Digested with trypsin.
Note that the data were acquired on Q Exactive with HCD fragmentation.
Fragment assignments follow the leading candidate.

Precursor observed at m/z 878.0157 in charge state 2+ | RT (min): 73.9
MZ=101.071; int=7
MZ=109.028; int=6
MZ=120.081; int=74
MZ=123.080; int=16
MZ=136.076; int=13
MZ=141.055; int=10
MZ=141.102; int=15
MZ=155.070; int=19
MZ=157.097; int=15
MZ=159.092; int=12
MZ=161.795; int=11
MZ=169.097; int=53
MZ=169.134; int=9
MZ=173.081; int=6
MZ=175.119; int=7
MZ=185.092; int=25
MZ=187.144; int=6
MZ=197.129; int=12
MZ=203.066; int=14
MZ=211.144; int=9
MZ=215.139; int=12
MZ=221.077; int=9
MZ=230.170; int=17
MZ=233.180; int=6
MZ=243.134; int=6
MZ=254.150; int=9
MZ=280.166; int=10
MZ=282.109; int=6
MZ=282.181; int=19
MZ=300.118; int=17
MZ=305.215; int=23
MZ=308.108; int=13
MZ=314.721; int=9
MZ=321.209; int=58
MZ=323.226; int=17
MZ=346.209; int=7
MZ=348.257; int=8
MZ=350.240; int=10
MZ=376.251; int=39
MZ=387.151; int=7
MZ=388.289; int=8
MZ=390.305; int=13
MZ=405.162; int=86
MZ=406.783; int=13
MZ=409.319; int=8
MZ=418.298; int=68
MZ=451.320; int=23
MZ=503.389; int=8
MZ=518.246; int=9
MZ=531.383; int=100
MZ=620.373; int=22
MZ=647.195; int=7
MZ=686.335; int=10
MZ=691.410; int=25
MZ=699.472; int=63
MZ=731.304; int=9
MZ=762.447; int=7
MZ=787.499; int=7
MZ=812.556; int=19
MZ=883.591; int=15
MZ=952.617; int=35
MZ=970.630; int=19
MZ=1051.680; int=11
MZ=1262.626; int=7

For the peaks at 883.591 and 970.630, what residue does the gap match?
Difference 87.039, in line with serine (S) (residue mass 87.032).

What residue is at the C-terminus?
S = serine.

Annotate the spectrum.
221.077 = y2 +DS, 308.108 = y3 +S, 405.162 = y4 +P, 518.246 = y5 +L, 686.335 = y7 +PA, 418.298 = b1 +[TMTpro]-L, 531.383 = b2 +L, 699.472 = b4 +PA, 812.556 = b5 +L, 883.591 = b6 +A, 970.630 = b7 +S, 203.066 = y2-H2O, 387.151 = y4-H2O, 952.617 = b7-H2O, 1051.680 = b8-H2O, 390.305 = a1, 503.389 = a2, 141.102 = PA-CO internal, 157.097 = PS-CO internal, 169.097 = PA internal, 169.134 = VP-CO internal, 185.092 = PS internal, 197.129 = VP internal, 211.144 = LP internal, 282.109 = PSD-H2O internal, 282.181 = LPA internal, 300.118 = PSD internal, 305.215 = cleaved tag

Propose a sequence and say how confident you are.
1) [TMTpro]-LLPALASVPALPSDS, almost certain, 99%

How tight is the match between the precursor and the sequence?
Calculation gives m/z 878.0148, hence an error of +1.0 ppm.